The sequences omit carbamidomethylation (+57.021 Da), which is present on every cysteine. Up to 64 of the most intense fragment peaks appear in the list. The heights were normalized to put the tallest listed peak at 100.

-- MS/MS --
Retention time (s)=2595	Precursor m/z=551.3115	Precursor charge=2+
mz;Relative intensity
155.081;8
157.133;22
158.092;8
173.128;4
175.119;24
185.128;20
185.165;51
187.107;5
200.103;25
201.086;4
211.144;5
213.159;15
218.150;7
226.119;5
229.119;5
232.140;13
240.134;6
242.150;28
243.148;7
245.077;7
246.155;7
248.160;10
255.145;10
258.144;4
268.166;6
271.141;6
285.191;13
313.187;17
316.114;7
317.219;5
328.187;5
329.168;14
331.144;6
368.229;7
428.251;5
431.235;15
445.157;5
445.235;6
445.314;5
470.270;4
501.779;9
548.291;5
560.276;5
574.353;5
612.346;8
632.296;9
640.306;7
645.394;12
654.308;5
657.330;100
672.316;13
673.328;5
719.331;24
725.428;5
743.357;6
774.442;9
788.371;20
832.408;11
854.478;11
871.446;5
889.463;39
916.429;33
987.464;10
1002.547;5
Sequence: VLDEAEKVAK (prob. 99%)
PTMs: none
Molecular formula: C48H84N12O17
Precursor error: +0.6 ppm
Bonds covered: 8 of 9
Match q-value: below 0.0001
Protein match: Chaperone protein ClpB (clpB, Q5LND5)
Precursor neutral mass: 1100.608 Da
Stretches of unproven order: A9-K10
Marked peaks: {"185.165": "a(2)", "213.159": "b(2)", "218.150": "y(2)", "316.114": "DEA internal", "317.219": "y(3)", "328.187": "b(3)", "428.251": "AEKV internal", "445.157": "DEAE internal", "445.235": "y(8)++", "445.314": "y(4)", "501.779": "y(9)++", "574.353": "y(5)", "645.394": "y(6)", "774.442": "y(7)", "871.446": "y(8)-H2O", "889.463": "y(8)", "1002.547": "y(9)"}
Another precursor seems to contribute: LAGAMPEGQAR, charge 2, m/z 550.78; its peaks: y(1) 175.119, b(2) 185.128, b(3) 242.150, y(2) 246.155, b(4) 313.187, y(4) 431.235, y(5) 560.276, y(6) 657.330, y(7) 788.371, y(9) 916.429, y(10) 987.464

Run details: Organisms in this study: Alteromonas macleodii and Ruegeria pomeroyi DSS-3. Peptides were generated by digestion with trypsin. Instrument: Orbitrap Fusion.